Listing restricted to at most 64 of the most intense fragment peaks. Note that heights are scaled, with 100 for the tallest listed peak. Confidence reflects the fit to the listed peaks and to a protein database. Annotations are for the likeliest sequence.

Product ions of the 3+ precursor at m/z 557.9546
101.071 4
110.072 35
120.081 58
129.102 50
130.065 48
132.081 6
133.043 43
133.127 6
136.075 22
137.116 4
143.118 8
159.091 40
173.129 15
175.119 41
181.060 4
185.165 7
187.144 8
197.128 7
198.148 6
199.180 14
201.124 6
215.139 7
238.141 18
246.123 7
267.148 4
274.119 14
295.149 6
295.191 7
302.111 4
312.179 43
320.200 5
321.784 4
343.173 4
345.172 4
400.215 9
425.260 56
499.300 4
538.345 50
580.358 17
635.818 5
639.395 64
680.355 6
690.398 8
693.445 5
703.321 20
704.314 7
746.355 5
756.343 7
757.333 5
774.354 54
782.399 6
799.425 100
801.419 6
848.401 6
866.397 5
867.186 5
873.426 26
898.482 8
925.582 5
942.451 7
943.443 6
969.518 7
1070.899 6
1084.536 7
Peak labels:
* 175.119 = y1 +R
* 312.179 = y2 +H
* 425.260 = y3 +I
* 538.345 = y4 +L
* 639.395 = y5 +T
* 320.200 = y5++
* 799.425 = y6 +C[Carbamidomethyl]
* 400.215 = y6++
* 898.482 = y7 +V
* 969.518 = y8 +A
* 1084.536 = y9 +D
* 635.818 = y10++ +W
* 703.321 = b5
* 774.354 = b6 +A
* 873.426 = b7 +V
* 295.149 = y2-NH3
* 782.399 = y6-NH3
* 756.343 = b6-H2O
* 757.333 = b6-NH3
* 746.355 = a6
* 187.144 = int. TL-CO
* 197.128 = int. TL-H2O
* 215.139 = int. TL
* 246.123 = int. SW-CO
* 274.119 = int. SW
* 302.111 = int. WD
* 110.072 = imm(H)
* 133.043 = imm(C(cam))
* 159.091 = imm(W)
Likeliest peptide: KSWWDAVC[Carbamidomethyl]TLIHR (confidence 99%)
PTMs: carbamidomethylation on C8
Calculated monoisotopic mass: 1670.8351 Da
Precursor error: +4.1 ppm
Share of listed intensity explained: 64%

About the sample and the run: The sample was sourced from Homo sapiens. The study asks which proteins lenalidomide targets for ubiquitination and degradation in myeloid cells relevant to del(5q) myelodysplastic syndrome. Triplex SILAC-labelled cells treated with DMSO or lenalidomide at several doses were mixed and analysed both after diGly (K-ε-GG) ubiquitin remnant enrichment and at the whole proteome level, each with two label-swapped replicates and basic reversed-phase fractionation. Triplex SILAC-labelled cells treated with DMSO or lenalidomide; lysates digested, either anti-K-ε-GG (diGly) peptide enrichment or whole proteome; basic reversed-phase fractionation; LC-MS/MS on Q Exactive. Sample conditions: extract: diGly (K-epsilon-GG) ubiquitin remnant enrichment; method: triplex SILAC (light/medium/heavy), basic reversed-phase fractionation, Q Exactive; silac mix: light DMSO, medium lenalidomide 1 uM, heavy lenalidomide 10 uM; fraction: 4. Fragmentation used: HCD.